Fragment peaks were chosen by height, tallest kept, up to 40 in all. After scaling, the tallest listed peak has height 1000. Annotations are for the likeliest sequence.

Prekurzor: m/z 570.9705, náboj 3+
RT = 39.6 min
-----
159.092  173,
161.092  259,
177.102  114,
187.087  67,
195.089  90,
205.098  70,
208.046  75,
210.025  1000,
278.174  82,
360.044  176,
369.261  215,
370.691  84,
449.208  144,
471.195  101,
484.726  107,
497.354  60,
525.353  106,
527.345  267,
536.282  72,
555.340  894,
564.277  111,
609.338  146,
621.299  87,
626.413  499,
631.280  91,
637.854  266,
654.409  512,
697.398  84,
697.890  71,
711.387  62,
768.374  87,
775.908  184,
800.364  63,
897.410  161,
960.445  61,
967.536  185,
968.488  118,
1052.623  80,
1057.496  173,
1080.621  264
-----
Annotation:
161.092 → y(2)
631.280 → y(6)
960.445 → y(9)
1057.496 → y(10)
369.261 → b(3)
555.340 → b(4)
278.174 → b(4)(2+)
654.409 → b(5)
967.536 → b(8)
1080.621 → b(9)
609.338 → b(10)(2+)
637.854 → b(11)(2+)
711.387 → b(12)(2+)
775.908 → b(13)(2+)
527.345 → a(4)
626.413 → a(5)
1052.623 → a(9)
177.102 → int GF-CO
195.089 → int HG
205.098 → int GF
564.277 → int PSELH
621.299 → int PSELHG
159.092 → immonium W
Ranked matches:
  RLVWVPSELHGFEAA | 0.99
Modified residues: none
Molecular formula: C80H119N21O21
Calculated mass: 1709.8889 Da
Cleavages seen: 10 of 14
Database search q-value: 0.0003
Protein: Myosin-14 (MYH14, Q7Z406)
Measured neutral mass: 1709.890 Da
Residues the ladder does not order: R1-V3, S7-E8

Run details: Sample from Homo sapiens. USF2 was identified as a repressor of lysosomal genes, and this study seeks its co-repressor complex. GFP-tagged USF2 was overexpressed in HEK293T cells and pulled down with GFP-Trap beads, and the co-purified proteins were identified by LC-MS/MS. The sample: strain: HEK293T; material: cells; genotype: overexpression of GFP-USF2; treatment: GFP-Trap pull-down (bait GFP-USF2); extract: GFP-Trap eluate. Proteolysis: trypsin. Fragment spectra were generated by HCD and measured on Orbitrap Exploris 240.